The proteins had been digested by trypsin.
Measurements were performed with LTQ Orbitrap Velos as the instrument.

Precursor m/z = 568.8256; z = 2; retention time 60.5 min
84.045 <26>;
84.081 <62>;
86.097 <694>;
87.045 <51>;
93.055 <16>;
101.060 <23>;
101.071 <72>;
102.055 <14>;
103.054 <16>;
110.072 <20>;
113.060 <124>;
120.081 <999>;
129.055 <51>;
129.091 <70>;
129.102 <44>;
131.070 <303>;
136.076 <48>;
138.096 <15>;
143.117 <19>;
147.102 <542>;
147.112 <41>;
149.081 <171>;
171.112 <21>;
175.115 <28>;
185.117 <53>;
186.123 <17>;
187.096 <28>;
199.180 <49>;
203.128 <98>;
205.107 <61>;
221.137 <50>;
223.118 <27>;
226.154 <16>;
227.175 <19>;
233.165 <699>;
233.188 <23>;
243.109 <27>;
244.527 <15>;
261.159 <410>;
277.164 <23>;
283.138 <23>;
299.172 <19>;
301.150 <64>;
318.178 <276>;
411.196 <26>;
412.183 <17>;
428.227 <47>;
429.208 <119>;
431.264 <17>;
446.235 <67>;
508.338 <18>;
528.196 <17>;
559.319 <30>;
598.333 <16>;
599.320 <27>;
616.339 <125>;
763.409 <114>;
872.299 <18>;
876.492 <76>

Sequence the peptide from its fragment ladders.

The precursor's neutral mass is 1135.637 Da, given m/z 568.8256 and charge 2+.

The y-ion series, read from the C-terminus, with a start of 19.018 (water plus a proton):
y1 147.112: +128.094 = K
y3 318.178: +171.066 = a gap, perhaps G + N
y4 446.235: +128.057 = Q
y5 559.319: +113.084 = L/I
y6 616.339: +57.020 = G
y7 763.409: +147.070 = F
y8 876.492: +113.083 = L/I
Last y ion to MH+: 260.15 = a gap, perhaps F + L/I

From these steps alone: {260.15}LFGLQ{171.066}K. Each L may be isoleucine.

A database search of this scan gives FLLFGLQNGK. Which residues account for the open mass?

- FL: calculated 260.152, observed 260.15
- NG: calculated 171.064, observed 171.066
The whole peptide comes to 1135.639 Da, against 1135.637 measured.

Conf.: confident, 99%
Peak assignments: y1 = 147.112; y3 = 318.178; y4 = 446.235; y5 = 559.319; y6 = 616.339; y7 = 763.409; y8 = 876.492; b2 = 261.159; y1-H2O = 129.102; y2-H2O = 186.123; y3-NH3 = 301.150; y4-H2O = 428.227; y4-NH3 = 429.208; y6-NH3 = 599.320; a2 = 233.165; int GL-CO = 143.117; int GL = 171.112; int LL-CO = 199.180; int LL = 227.175; int QN = 243.109; int GLQ = 299.172; int LLFG = 431.264; imm. Q-NH3 = 84.045; imm. K-NH3 = 84.081; imm. L/I = 86.097; imm. Q = 101.071; imm. F = 120.081